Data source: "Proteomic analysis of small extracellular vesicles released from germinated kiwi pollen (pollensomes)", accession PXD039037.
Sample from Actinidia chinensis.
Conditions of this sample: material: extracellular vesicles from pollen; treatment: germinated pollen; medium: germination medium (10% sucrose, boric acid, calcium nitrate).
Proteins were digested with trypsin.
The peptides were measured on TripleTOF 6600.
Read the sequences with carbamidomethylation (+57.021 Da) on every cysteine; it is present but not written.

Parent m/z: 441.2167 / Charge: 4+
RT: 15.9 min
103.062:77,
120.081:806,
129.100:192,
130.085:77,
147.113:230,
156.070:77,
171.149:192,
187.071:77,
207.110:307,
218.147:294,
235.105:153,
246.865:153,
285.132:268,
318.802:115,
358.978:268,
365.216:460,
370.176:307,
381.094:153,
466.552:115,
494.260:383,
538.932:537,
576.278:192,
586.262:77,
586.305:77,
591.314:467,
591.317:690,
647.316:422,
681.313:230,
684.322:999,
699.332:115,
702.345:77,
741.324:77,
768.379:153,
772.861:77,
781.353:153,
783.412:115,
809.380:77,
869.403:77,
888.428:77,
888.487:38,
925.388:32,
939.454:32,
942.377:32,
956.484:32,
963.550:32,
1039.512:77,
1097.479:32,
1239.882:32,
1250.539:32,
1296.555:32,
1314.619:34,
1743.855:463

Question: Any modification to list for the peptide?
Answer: No, none.

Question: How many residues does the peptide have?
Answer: 14 residues long.

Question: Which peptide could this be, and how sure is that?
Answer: FHKEEEKNEPEFAK
Certainty: secure

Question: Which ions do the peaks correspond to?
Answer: 120.081 (imm F), 130.085 (y1-NH3), 147.113 (y1), 218.147 (y2), 285.132 (b2), 365.216 (y3), 466.552 (b11^3+), 494.260 (y4), 538.932 (y13^3+), 586.262 (b9^2+), 591.314 (y5), 699.332 (b11^2+), 702.345 (y6-H2O), 772.861 (b12^2+)

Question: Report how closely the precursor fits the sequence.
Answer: Theoretical m/z = 441.2165, thus error = +0.4 ppm.

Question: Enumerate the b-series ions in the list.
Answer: b2, b9, b11 and b12.

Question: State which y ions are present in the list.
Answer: y1, y2, y3, y4, y5 and y13.